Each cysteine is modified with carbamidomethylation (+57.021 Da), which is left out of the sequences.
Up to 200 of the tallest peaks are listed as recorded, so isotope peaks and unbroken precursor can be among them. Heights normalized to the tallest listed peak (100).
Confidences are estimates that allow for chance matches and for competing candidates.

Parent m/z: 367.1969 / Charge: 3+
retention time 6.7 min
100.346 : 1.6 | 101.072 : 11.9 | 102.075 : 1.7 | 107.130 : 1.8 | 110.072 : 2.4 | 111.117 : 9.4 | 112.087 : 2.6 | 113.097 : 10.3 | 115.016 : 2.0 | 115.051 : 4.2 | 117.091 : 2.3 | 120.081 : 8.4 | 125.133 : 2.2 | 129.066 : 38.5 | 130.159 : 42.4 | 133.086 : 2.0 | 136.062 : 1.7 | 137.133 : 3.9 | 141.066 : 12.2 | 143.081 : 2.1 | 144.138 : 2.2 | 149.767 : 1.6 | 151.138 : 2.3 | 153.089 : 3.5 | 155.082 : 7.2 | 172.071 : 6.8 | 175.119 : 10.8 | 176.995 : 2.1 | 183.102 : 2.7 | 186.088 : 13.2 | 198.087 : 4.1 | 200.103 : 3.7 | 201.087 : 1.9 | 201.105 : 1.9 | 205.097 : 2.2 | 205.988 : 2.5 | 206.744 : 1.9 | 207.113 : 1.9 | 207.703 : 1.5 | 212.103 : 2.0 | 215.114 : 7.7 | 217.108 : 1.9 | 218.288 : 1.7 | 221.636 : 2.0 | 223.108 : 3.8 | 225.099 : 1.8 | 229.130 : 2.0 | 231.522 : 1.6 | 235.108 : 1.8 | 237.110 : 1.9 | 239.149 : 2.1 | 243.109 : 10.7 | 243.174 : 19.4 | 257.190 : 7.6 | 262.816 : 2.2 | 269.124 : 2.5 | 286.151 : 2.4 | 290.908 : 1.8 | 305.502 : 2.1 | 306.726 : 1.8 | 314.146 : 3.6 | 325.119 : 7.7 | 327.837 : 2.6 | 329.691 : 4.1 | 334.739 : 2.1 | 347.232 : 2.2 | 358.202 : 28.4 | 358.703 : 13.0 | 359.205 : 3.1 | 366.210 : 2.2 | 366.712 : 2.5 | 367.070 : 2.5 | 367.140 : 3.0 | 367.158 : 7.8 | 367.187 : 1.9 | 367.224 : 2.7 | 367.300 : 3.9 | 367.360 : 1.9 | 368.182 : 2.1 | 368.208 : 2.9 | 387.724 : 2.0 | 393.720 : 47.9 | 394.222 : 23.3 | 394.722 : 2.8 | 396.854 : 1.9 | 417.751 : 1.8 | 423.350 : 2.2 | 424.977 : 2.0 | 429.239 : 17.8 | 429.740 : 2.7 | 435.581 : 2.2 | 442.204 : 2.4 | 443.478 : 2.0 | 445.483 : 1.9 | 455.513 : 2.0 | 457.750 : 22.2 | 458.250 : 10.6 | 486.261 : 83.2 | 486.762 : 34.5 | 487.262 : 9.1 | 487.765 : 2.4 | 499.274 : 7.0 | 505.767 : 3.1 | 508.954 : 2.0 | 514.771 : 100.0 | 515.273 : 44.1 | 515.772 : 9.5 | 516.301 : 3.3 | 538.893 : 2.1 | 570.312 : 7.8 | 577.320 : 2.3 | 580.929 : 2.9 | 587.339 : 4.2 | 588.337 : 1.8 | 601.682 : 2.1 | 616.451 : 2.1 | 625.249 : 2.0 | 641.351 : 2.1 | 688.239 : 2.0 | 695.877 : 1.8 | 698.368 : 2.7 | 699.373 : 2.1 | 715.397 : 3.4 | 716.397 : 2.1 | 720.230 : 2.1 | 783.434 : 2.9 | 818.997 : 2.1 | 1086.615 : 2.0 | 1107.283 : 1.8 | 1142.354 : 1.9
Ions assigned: y1 +R = 175.119, y5 = 516.301, y6 +A = 587.339, y7++ +A = 329.691, y8 +G = 715.397, y8++ = 358.202, y9++ +A = 393.720, y10++ +A = 429.239, y11++ +G = 457.750, y11+++ = 305.502, y12++ +G = 486.261, y13++ +G = 514.771, b2 +AG = 129.066, b3 +G = 186.088, b4 +G = 243.109, b5 +A = 314.146, b7 +AG = 442.204, y5-NH3 = 499.274, y6-NH3 = 570.312, y7-NH3 = 641.351, y8-NH3 = 698.368, b4-H2O = 225.099, a2 = 101.072, a4 = 215.114, a5 = 286.151, int. GG = 115.051, int. AA = 143.081, int. GGG = 172.071, int. GAA = 200.103, imm R-NH3 = 112.087, a2 isotope = 102.075, y8++ isotope = 358.703, y8++ 2nd isotope = 359.205, y9++ isotope = 394.222, y9++ 2nd isotope = 394.722, y10++ isotope = 429.740, y11++ isotope = 458.250, y12++ isotope = 486.762, y12++ 2nd isotope = 487.262, y12++ 3rd isotope = 487.765, y13++ isotope = 515.273, y13++ 2nd isotope = 515.772, y8-NH3 isotope = 699.373, y8 isotope = 716.397
Proposed sequence: AGGGAAGAAGAGRR [near certain, 99%]
Molecular formula: C42H74N20O15
Theoretical neutral mass: 1098.5643 Da
Mass error: +4.2 ppm
Matched intensity: 67%
Source protein: La-related protein 1 (LARP1, Q6PKG0)
Location: 101-114
Species: Homo sapiens
Measured neutral mass: 1098.569 Da

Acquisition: The sample was taken from Homo sapiens. Ion dissociation was performed by HCD.